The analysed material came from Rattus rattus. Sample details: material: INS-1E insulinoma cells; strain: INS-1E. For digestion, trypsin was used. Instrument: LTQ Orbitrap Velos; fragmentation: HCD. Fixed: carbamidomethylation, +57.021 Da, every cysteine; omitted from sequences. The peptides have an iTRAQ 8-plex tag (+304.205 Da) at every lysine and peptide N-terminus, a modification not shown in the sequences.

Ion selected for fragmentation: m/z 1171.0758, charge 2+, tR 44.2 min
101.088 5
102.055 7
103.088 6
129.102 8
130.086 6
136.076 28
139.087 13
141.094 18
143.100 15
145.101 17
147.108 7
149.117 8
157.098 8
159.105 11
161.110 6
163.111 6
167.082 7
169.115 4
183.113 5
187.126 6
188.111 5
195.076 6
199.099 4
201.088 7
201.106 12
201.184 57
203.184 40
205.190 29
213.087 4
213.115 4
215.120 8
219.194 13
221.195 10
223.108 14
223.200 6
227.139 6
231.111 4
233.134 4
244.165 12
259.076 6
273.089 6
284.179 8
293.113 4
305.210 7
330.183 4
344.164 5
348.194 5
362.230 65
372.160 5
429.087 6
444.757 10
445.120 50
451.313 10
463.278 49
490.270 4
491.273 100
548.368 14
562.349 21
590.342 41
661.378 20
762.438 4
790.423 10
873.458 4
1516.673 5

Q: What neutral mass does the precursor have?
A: 2340.137 Da, which is the difference m/z − 1.00728 multiplied by 2.

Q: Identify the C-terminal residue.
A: Lysine (K)

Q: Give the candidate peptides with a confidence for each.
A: GEVAEM[Oxidation]FSYEESNPK (prob. 99%)

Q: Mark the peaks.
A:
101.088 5 ?
102.055 7 imm(E)
103.088 6 ?
129.102 8 ?
130.086 6 ?
136.076 28 imm(Y)
139.087 13 ?
141.094 18 ?
143.100 15 ?
145.101 17 ?
147.108 7 ?
149.117 8 ?
157.098 8 ?
159.105 11 ?
161.110 6 ?
163.111 6 ?
167.082 7 ?
169.115 4 ?
183.113 5 ?
187.126 6 ?
188.111 5 ?
195.076 6 ?
199.099 4 ?
201.088 7 ?
201.106 12 ?
201.184 57 ?
203.184 40 ?
205.190 29 ?
213.087 4 ?
213.115 4 ?
215.120 8 ?
219.194 13 ?
221.195 10 ?
223.108 14 ?
223.200 6 ?
227.139 6 ?
231.111 4 ?
233.134 4 ?
244.165 12 ?
259.076 6 ?
273.089 6 ?
284.179 8 ?
293.113 4 ?
305.210 7 intact tag
330.183 4 ?
344.164 5 ?
348.194 5 ?
362.230 65 b1
372.160 5 ?
429.087 6 ?
444.757 10 ?
445.120 50 ?
451.313 10 y1
463.278 49 a2
490.270 4 ?
491.273 100 b2
548.368 14 y2
562.349 21 a3
590.342 41 b3
661.378 20 b4
762.438 4 ?
790.423 10 b5
873.458 4 b6-CH4SO
1516.673 5 ?

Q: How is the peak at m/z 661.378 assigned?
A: At m/z 661.378 the ion is b4, which denotes the first 4 residues (GEVA), charge 1+.

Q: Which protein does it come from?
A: Histocompatibility 13 (Predicted), isoform CRA_d (Hm13, A6KHP9, Rattus norvegicus), residues 338 to 352.